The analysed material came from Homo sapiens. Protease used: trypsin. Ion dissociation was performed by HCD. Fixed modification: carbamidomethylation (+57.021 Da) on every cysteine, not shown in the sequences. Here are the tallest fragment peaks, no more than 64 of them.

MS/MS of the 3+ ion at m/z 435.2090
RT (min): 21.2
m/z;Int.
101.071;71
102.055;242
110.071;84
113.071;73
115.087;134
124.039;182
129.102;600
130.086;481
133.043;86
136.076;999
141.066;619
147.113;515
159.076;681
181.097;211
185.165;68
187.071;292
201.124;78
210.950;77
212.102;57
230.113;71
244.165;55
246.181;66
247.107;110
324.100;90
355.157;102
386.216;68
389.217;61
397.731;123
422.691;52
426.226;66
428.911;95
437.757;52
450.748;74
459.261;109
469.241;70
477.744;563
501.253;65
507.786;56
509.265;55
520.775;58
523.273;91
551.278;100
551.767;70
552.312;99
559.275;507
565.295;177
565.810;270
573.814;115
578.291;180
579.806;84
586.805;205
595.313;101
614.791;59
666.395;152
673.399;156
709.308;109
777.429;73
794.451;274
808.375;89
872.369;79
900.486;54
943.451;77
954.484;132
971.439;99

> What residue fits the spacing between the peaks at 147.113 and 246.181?
Gap 99.068: valine (V), residue mass 99.068.

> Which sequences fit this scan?
GEYCQTRYVK
Posterior probability: 0.99

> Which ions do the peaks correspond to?
147.113 (y1); 246.181 (y2); 666.395 (y5); 794.451 (y6); 397.731 (y6(2+)); 954.484 (y7); 477.744 (y7(2+)); 559.275 (y8(2+)); 187.071 (b2); 129.102 (y1-H2O); 130.086 (y1-NH3); 777.429 (y6-NH3); 389.217 (y6-NH3(2+)); 614.791 (y9-H2O(2+)); 159.076 (a2); 212.102 (int(QT-H2O)); 230.113 (int(QT)); 324.100 (int(YC)); 386.216 (int(QTR)); 101.071 (imm Q); 102.055 (imm E); 133.043 (imm C(cam)); 136.076 (imm Y)

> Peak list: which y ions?
y1, y2, y5, y6, y7 and y8.

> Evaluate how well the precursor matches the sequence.
The calculated m/z is 435.2082, so the error is +1.9 ppm.

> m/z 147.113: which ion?
What appears at m/z 147.113 is y1, namely the last residue (K), charge 1+.